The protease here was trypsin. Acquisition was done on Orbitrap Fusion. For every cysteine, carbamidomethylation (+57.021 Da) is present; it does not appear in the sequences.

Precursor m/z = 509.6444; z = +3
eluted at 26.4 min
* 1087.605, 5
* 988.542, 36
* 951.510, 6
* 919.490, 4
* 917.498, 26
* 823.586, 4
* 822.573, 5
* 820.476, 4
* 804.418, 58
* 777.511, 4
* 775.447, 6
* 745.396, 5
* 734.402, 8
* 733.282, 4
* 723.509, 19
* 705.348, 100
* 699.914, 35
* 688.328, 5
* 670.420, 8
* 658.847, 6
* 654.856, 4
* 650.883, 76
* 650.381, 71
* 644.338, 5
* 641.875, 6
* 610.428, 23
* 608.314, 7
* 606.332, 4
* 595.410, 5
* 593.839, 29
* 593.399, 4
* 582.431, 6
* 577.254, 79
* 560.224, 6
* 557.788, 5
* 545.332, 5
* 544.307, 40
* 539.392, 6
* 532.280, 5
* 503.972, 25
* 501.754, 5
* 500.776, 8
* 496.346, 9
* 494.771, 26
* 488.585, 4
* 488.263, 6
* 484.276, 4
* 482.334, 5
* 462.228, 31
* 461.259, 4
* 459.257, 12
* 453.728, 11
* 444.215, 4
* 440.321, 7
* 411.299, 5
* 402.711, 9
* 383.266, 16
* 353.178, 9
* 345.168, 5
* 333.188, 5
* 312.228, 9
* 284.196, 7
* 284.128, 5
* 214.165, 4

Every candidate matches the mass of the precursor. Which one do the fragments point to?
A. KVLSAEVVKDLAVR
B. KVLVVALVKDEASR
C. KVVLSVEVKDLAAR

KVLVVALVKDEASR, choice B. Ion matches (b and y): 3 for A, 21 for B and 5 for C.

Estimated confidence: confident, 99%
Annotation: 284.196 int VAL; 312.228 int VLV; 333.188 y3; 353.178 y6++; 383.266 int LVVA; 402.711 y7++; 440.321 b4; 444.215 y4-H2O; 459.257 y8++; 462.228 y4; 494.771 y9++; 503.972 prec-NH3+++; 539.392 b5; 544.307 y10++; 560.224 y5-NH3; 577.254 y5; 582.431 a6; 593.399 b6-NH3; 593.839 y11++; 610.428 b6; 641.875 y12-NH3++; 650.381 y12++; 650.883 y12++ 13C; 688.328 y6-NH3; 699.914 y13++; 705.348 y6; 723.509 b7; 804.418 y7; 822.573 b8; 917.498 y8; 988.542 y9; 1087.605 y10